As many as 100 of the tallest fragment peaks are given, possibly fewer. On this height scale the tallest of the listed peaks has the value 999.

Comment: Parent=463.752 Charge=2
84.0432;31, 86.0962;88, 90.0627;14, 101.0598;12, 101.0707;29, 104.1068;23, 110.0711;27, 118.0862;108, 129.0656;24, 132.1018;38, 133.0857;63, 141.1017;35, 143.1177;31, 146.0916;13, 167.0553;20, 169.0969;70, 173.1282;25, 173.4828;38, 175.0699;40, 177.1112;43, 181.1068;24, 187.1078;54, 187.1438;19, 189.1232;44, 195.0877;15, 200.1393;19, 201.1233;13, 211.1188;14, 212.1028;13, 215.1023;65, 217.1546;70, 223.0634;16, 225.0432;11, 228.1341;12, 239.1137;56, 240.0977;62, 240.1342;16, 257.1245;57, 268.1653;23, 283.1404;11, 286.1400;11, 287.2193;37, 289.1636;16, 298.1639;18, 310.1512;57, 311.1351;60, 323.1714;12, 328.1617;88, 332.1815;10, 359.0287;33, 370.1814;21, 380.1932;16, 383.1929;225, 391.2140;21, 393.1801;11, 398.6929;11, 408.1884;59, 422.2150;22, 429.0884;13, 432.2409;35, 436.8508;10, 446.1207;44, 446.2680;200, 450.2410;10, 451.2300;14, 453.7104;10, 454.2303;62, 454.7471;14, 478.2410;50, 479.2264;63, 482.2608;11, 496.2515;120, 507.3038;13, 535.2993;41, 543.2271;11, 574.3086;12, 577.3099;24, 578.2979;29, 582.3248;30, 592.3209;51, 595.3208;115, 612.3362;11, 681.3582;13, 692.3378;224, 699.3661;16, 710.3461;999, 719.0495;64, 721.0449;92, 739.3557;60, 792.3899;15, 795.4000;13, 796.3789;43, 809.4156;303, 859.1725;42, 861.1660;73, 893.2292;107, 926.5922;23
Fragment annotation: 118.0862 (y1+ +V); 217.1546 (y2+ +V); 332.1815 (y3+ +D); 257.1245 (b2+ +QQ); 328.1617 (b3+ +A); 496.2515 (b5+ +PA); 595.3208 (b6+ +V); 710.3461 (b7+ +D); 809.4156 (b8+ +V); 239.1137 (b2-H2O+); 240.0977 (b2-NH3+); 310.1512 (b3-H2O+); 311.1351 (b3-NH3+); 408.1884 (b4-NH3+); 478.2410 (b5-H2O+); 479.2264 (b5-NH3+); 577.3099 (b6-H2O+); 578.2979 (b6-NH3+); 692.3378 (b7-H2O+); 792.3899 (b8-NH3+); 101.0707 (a1+); 454.7471 (precursor-H2O++); 141.1017 (internal-AP-CO); 169.0969 (internal-AP); 187.1078 (internal-VD-CO); 215.1023 (internal-VD); 240.1342 (internal-APA); 268.1653 (internal-PAV); 286.1400 (internal-AVD); 383.1929 (internal-PAVD); 482.2608 (internal-PAVDV); 84.0432 (imm Q-NH3)
Shortlist:
1) QQAPAVDVV (0.99)
PTMs: none; Theoretical neutral mass: 925.4869 Da; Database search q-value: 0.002; Taxon: Homo sapiens; Order not fixed by the main ion series: P4-A5

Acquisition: The sample derives from Homo sapiens. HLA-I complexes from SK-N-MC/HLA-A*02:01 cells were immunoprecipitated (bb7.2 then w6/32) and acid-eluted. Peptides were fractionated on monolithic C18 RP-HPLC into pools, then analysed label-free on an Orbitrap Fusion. Sample conditions: run type: fraction series; strain: SK-N-MC expressing HLA-A*02:01; material: cells; health: Ewing sarcoma; treatment: untreated; extract: HLA class I peptides (bb7.2 immunoprecipitation); fraction: 4. The analysis was done without digesting the sample with a protease. Measurements were performed with Orbitrap Fusion as the instrument.